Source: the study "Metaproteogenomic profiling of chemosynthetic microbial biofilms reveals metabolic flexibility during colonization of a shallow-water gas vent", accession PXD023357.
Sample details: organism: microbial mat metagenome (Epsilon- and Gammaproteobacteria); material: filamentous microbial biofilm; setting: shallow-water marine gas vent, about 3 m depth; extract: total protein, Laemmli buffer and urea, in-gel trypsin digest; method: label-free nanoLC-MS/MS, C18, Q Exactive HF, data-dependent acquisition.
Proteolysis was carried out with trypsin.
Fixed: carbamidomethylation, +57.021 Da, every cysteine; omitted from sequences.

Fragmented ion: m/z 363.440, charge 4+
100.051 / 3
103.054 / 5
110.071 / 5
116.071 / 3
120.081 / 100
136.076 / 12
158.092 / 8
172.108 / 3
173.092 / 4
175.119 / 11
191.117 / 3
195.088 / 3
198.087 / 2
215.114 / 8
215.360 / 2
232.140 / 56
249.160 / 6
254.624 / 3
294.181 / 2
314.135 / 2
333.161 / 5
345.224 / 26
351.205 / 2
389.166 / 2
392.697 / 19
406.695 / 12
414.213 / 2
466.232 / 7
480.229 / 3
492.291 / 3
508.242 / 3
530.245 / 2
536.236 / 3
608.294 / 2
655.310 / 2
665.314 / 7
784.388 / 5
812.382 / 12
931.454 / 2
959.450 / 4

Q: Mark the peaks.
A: 110.071 is immonium H, 120.081 is immonium F, 136.076 is immonium Y, 158.092 is y1-NH3+, 175.119 is y1+, 195.088 is int(HG), 215.114 is y2-NH3+, 232.140 is y2+, 249.160 is a2+, 333.161 is b6++, 345.224 is y3+, 389.166 is int(HGHG), 406.695 is b7++, 414.213 is b3+, 480.229 is b8++, 492.291 is y4+, 608.294 is b5+, 665.314 is b6+, 784.388 is a7+, 812.382 is b7+, 931.454 is a8+, 959.450 is b8+

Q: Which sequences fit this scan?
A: YLHGHGFFFIGR (prob. 99%)

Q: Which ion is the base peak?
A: At m/z 120.081: immonium F, corresponding to the immonium ion of phenylalanine.

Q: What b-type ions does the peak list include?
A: b3, b5, b6, b7 and b8.